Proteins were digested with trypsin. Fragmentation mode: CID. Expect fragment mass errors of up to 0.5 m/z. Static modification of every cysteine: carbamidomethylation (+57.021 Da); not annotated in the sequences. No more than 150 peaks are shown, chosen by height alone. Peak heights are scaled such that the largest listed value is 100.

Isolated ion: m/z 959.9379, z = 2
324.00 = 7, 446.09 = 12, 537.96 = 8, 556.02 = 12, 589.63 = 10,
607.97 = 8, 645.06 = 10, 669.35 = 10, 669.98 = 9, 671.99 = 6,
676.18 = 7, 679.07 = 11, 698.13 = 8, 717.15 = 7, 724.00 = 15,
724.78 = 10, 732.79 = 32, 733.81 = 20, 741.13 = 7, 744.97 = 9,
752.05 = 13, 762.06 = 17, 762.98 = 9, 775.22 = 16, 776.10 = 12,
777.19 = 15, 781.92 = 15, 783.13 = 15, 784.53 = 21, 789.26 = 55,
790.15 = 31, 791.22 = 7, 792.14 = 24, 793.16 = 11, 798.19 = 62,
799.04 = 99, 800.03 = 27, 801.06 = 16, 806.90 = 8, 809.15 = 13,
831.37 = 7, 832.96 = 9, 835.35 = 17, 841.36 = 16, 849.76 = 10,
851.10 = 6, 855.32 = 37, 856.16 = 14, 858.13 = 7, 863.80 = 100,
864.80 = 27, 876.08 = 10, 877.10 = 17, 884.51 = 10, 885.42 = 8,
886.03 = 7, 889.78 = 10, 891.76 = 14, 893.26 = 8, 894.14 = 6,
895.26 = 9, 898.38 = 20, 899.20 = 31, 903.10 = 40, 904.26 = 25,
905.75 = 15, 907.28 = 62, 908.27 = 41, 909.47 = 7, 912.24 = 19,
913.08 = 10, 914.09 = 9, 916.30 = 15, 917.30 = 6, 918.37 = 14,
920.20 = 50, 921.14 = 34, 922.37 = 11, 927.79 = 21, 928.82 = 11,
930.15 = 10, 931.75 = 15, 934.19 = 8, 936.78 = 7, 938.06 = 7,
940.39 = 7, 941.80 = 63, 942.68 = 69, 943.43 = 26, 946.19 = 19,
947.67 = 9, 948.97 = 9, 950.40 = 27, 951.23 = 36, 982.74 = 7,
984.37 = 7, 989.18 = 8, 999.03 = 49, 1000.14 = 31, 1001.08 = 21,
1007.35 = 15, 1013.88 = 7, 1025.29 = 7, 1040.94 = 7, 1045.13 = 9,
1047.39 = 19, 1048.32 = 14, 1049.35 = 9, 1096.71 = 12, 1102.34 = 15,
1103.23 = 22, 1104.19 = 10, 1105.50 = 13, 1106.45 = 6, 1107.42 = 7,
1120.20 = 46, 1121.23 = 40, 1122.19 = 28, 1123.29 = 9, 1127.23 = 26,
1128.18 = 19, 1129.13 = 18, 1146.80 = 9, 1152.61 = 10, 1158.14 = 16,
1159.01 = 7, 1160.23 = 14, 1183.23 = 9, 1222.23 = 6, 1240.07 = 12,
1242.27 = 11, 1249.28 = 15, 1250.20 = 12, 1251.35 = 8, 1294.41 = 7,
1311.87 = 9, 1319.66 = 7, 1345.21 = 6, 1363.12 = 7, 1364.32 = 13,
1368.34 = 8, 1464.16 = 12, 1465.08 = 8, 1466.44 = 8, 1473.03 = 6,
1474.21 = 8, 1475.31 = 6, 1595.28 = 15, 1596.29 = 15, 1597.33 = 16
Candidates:
1) FFANQALQSIENTMMSS | 99%
Mods: none; Chemical formula: C82H127N21O28S2; Share of listed intensity explained: 26%; Backbone bonds with an ion: 9 of 16; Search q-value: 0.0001; Neutral mass: 1917.861 Da
Identified fragments:
ion	m/z
y3	324.00
y5-H2O	537.96
y5	556.02
b5	607.97
y6	669.98
b6	679.07
b7-NH3	775.22
b7	792.14
b7 isotope	793.16
y7	799.04
y7 isotope	800.03
y8	912.24
y8 isotope	913.08
b8	920.20
b8 isotope	921.14
b9-H2O	989.18
y9	999.03
y9 isotope	1000.14
b9	1007.35
b10-H2O	1102.34
b10-NH3	1103.23
b10-NH3 isotope	1104.19
b10	1120.20
b10 isotope	1121.23
y10	1127.23
y10 isotope	1128.18
y11-H2O	1222.23
b11	1249.28
b11 isotope	1250.20
y12-NH3	1294.41